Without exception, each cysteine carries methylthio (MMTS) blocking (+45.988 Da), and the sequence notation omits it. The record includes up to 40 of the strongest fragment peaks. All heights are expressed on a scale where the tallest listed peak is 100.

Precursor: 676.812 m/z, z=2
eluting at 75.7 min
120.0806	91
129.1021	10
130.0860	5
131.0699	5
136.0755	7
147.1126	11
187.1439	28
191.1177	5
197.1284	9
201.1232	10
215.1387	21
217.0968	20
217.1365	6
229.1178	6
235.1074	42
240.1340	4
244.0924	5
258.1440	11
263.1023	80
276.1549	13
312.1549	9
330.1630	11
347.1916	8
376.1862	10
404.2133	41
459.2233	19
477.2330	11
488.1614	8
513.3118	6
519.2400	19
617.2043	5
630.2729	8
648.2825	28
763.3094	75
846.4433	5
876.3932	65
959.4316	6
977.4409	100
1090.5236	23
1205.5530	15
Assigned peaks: 147.11: y1, 276.15: y2, 347.19: y3, 404.21: y4, 519.24: y5, 648.28: y6, 763.31: y7, 876.39: y8, 977.44: y9, 1090.52: y10, 1205.55: y11, 263.10: b2, 376.19: b3, 477.23: b4, 129.10: y1-H2O, 130.09: y1-NH3, 258.14: y2-H2O, 330.16: y3-NH3, 630.27: y6-H2O, 959.43: y9-H2O, 459.22: b4-H2O, 235.11: a2, 187.14: int(IT-CO), 197.13: int(IT-H2O), 201.12: int(DI-CO), 215.14: int(IT), 229.12: int(DI), 244.09: int(DGA), 120.08: imm(F)
Candidate peptides:
- FDITIDEDGAEK (prob. 0.99)
Formula: C58H89N13O24 | Theoretical neutral mass: 1351.6143 Da | Explained intensity: 91% | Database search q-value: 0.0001 | Protein match: Acyl carrier protein (AXG93_4697s1140, A0A176VNJ3) | Observed mass: 1351.609 Da | Order taken from the database: none

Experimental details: Source species: Marchantia polymorpha. Proteolysis: trypsin. Instrument: Orbitrap Exploris 480; fragmentation: HCD.